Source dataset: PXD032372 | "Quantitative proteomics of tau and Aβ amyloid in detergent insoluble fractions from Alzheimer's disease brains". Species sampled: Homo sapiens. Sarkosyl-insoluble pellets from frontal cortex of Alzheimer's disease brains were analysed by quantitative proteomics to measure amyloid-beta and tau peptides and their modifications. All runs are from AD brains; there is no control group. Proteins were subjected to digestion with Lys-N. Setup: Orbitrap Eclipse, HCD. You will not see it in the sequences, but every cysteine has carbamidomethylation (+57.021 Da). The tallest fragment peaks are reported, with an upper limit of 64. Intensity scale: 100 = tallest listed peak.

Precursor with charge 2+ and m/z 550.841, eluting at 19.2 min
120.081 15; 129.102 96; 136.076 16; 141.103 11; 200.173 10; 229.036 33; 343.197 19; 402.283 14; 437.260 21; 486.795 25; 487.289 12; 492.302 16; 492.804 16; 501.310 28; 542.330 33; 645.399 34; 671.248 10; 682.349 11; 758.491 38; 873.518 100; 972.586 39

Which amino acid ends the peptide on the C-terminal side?
It is valine (V).

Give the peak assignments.
mz,ion
402.283,y3
645.399,y5
758.491,y6
873.518,y7
437.260,y7++
972.586,y8
486.795,y8++
343.197,b3
492.302,b8++
200.173,a2
542.330,prec-NH3++
492.804,b8++ 13C

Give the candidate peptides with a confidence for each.
1. KVDIKDRKV - 0.99